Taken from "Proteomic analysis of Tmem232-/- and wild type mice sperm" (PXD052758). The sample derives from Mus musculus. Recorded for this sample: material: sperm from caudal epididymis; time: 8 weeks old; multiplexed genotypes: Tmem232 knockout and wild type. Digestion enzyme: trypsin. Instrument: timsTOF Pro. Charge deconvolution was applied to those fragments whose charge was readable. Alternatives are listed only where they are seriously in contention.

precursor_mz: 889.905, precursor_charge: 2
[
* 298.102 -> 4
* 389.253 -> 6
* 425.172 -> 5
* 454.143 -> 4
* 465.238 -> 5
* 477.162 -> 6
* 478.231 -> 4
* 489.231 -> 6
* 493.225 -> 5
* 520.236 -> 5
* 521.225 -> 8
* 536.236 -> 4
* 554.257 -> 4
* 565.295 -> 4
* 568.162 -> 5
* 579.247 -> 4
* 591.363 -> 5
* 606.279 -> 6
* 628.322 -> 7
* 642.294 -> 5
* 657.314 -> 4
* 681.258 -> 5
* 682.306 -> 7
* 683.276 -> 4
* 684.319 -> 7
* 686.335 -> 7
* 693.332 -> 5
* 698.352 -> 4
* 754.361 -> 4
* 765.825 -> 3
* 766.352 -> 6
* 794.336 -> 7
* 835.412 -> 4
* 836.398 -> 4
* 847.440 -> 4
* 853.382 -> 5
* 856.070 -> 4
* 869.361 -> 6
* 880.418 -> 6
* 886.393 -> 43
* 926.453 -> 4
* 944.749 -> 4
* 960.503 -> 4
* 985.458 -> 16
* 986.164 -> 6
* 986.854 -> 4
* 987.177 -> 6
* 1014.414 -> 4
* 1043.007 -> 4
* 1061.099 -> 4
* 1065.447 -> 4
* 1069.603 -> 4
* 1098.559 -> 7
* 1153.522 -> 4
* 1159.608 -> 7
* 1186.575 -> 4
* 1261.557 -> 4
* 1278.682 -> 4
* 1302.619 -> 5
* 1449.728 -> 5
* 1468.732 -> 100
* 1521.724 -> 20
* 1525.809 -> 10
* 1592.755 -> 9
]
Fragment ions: 682.306 y5; 886.393 y7 +GF; 985.458 y8 +V; 1098.559 y9 +L; 521.225 b4; 681.258 b5 +C(cam); 794.336 b6 +L; 536.236 y4-NH3; 869.361 y7-NH3
Matches: {"LDYEC(cam)LVGFENEYK": "probable, 90%"}
Bond coverage: 5 of 13; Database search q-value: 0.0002; Measured neutral mass: 1777.795 Da; Stretches of unproven order: L1-E4, G8-F9, E10-K14